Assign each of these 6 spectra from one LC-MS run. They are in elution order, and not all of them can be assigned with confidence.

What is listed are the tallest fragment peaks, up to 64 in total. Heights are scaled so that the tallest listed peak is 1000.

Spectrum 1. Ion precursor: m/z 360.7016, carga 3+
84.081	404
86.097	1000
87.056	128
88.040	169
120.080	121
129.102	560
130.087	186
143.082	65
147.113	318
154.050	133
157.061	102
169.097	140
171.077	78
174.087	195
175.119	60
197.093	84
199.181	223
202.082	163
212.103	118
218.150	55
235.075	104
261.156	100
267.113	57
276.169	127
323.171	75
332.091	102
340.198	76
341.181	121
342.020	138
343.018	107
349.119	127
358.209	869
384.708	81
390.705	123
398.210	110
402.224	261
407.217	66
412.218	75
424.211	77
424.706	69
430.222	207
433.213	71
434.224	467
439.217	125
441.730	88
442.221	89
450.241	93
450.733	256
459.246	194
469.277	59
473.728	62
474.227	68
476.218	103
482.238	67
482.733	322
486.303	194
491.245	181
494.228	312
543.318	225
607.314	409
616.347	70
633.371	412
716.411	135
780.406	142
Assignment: none found
Measured neutral mass: 1079.083 Da

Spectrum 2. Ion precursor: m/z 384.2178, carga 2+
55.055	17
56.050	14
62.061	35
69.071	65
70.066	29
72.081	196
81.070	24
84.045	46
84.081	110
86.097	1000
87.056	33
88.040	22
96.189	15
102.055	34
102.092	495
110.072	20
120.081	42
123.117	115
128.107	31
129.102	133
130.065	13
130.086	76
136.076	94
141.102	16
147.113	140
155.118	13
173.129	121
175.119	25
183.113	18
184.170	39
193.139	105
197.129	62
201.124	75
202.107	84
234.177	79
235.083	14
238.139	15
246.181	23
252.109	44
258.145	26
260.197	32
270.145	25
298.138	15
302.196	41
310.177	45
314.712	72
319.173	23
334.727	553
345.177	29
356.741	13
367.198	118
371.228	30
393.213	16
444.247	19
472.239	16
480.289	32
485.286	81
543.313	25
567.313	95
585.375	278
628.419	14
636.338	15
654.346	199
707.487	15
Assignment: no confident match
Measured neutral mass: 766.421 Da

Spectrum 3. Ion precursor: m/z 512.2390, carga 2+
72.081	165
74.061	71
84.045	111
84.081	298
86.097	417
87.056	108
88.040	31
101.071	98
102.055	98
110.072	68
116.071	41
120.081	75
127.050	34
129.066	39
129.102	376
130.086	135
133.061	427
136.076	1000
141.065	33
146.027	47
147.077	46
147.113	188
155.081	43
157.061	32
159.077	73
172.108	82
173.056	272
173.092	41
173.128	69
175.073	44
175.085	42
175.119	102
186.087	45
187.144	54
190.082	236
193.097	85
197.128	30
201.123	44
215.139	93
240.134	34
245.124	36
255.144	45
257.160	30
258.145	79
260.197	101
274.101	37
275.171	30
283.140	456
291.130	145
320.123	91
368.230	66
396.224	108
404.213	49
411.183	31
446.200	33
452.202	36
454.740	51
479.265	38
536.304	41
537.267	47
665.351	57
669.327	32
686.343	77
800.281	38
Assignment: unidentified
Measured neutral mass: 1022.463 Da

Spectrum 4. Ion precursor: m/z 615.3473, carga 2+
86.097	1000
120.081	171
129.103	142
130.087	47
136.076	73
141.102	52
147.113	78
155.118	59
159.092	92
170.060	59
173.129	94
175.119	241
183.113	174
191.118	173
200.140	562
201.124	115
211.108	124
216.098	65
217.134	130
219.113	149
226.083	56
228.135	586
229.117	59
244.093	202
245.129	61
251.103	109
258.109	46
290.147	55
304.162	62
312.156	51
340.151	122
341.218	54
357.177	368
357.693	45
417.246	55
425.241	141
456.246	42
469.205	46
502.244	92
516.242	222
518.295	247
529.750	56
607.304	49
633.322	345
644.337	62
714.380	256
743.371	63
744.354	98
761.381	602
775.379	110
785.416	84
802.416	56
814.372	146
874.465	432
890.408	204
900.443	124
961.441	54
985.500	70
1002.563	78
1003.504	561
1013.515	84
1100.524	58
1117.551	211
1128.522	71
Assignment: NIANTTLQNIK
Conf.: doubtful
Lower-ranked matches: ELIIGDRQTGK, doubtful
Measured neutral mass: 1228.680 Da
Assigned peaks under the best match:
86.097 imm. L/I
129.103 y(1)-H2O
130.087 y(1)-NH3
147.113 y(1)
200.140 a(2)
211.108 b(2)-NH3
228.135 b(2)
1002.563 y(9)

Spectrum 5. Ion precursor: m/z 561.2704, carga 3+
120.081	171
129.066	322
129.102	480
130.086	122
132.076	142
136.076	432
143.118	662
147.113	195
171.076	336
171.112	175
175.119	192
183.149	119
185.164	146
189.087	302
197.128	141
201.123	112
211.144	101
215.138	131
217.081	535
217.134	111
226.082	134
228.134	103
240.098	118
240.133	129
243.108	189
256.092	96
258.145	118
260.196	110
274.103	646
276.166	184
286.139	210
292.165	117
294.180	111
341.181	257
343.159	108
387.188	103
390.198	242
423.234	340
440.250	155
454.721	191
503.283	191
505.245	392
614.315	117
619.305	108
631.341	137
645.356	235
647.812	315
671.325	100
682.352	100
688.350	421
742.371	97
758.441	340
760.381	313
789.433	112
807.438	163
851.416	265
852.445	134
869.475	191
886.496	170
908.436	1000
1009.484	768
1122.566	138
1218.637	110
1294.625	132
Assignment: no confident match
Measured neutral mass: 1680.789 Da

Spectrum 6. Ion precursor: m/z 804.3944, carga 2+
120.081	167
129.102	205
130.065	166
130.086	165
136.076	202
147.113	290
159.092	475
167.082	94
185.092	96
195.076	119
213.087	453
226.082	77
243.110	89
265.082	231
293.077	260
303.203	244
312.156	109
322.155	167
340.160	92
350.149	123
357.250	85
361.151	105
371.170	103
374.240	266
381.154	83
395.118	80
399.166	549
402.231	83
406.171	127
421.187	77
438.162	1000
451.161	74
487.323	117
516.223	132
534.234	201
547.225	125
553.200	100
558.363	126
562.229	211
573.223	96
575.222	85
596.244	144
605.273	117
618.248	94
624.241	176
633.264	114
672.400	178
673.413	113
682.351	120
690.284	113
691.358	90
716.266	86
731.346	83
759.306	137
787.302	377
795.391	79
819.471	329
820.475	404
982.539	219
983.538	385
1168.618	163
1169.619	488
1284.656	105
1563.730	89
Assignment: unknown
Measured neutral mass: 1606.774 Da

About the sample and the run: Species sampled: Segatella baroniae B14. Digested with trypsin. Fragmentation was carried out by HCD, with Q Exactive HF as the instrument.